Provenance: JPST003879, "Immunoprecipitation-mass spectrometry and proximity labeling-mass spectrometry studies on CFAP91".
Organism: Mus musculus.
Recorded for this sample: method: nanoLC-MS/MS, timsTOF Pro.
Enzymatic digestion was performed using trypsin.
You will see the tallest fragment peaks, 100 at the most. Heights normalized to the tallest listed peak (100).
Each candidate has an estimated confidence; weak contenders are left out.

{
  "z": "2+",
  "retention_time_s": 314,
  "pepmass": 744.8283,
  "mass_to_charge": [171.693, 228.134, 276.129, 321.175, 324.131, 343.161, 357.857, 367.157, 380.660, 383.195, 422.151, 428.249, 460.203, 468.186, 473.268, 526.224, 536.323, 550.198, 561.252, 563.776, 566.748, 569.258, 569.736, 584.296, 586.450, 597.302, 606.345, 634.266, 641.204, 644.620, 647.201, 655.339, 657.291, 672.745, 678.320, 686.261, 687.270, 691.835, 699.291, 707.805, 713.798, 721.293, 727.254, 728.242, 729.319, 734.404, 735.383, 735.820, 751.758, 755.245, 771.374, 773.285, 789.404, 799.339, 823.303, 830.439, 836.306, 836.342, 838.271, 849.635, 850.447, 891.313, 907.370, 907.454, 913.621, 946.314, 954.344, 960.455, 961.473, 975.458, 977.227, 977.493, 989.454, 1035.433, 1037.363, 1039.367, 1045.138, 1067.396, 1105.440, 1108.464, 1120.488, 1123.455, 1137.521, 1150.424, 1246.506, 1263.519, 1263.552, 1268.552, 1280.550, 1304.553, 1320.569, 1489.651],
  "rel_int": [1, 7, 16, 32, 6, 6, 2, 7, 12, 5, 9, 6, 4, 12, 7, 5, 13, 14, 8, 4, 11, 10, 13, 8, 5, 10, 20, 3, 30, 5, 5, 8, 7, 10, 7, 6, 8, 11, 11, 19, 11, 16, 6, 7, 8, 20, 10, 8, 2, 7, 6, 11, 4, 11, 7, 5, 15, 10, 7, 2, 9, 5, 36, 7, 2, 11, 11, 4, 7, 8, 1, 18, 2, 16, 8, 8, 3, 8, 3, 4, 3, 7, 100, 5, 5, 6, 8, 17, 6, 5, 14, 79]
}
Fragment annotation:
* 321.175 = y3
* 324.131 = a2
* 569.258 = y10++
* 606.345 = y6
* 641.204 = b4
* 727.254 = a5
* 734.404 = y7
* 735.820 = p-H2O++
* 755.245 = b5
* 830.439 = y8-H2O
* 954.344 = b7
* 960.455 = y9-NH3
* 977.493 = y9
* 1037.363 = b8-H2O
* 1120.488 = y10-NH3
* 1137.521 = y10
* 1268.552 = y11
Sequence: (+57.02)-YMC(+57.02)ENQATISSK [strong]
PTMs: carbamidomethylation on the N-terminus and carbamidomethylation on C3; Molecular formula: C60H97N17O23S2; Precursor error: +2.4 ppm; Intensity explained: 31%; Bond coverage: 8 of 11; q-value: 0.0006; Source protein: Albumin (Alb, P07724); Protein positions: 287-298; Taxon: Mus musculus